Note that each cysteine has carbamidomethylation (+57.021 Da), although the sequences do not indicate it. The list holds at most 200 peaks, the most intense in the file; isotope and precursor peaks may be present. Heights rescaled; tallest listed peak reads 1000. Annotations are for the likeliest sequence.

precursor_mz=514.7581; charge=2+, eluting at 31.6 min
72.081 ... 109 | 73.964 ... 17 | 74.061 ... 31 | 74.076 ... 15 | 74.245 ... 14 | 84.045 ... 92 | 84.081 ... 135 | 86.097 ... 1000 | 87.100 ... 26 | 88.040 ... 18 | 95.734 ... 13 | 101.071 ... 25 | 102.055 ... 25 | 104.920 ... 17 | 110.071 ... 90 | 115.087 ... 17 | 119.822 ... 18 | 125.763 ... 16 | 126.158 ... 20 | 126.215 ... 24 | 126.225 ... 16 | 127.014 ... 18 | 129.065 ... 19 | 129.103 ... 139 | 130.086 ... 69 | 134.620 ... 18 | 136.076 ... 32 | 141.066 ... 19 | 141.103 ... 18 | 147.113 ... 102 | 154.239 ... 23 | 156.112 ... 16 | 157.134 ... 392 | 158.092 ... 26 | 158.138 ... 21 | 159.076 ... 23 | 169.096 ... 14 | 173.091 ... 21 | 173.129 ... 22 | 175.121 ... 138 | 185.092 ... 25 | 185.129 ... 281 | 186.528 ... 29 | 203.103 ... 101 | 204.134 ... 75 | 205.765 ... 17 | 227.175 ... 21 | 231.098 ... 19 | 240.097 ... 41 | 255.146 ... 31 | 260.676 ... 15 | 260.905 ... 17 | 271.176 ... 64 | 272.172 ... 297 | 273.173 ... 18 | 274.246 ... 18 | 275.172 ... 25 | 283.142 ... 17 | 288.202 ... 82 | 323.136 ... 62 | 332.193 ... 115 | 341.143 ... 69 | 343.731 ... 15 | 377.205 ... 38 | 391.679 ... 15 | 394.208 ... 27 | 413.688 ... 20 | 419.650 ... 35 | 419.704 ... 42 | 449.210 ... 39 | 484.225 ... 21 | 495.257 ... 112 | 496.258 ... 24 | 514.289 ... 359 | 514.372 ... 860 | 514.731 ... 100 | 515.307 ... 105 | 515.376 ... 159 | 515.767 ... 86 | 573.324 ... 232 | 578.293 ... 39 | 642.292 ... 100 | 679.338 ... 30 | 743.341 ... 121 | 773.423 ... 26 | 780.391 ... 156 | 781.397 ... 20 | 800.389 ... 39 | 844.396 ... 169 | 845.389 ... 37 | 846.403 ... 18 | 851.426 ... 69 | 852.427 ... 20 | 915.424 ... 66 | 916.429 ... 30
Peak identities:
  74.061 Imm-T
  84.081 Imm-K-NH3
  86.097 Imm-L/I
  87.100 Imm-L/I isotope
  101.071 internal GA-CO
  129.065 internal GA
  129.103 y1-H2O
  130.086 y1-NH3
  136.076 Imm-Y
  147.113 y1
  157.134 a2
  158.138 a2 isotope
  173.091 internal AT
  185.092 internal TT-H2O
  185.129 b2
  203.103 internal TT
  204.134 y2
  275.172 y3
  332.193 y4
  413.688 y8-H2O++
  449.210 y9-H2O++
  495.257 y5
  496.258 y5 isotope
  578.293 y6-CH4SO
  642.292 y6
  679.338 y7-CH4SO
  743.341 y7
  780.391 y8-CH4SO
  781.397 y8-CH4SO isotope
  851.426 y9-CH4SO
  852.427 y9-CH4SO isotope
  915.424 y9
  916.429 y9 isotope
Shortlist:
- IATTM(+15.99)YGAGK 0.99
PTMs: oxidation on M5; Calculated mass: 1027.5008 Da; Precursor mass error: +0.8 ppm; Intensity explained: 46%; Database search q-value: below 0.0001; Precursor neutral mass: 1027.502 Da

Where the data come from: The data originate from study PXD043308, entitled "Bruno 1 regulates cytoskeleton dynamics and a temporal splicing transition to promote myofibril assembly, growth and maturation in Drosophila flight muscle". Sample species: Drosophila melanogaster. Conditions of this sample: material: flight muscle. The proteins underwent trypsin digestion. The measurements used Q Exactive HF as the mass spectrometer and HCD for fragmentation.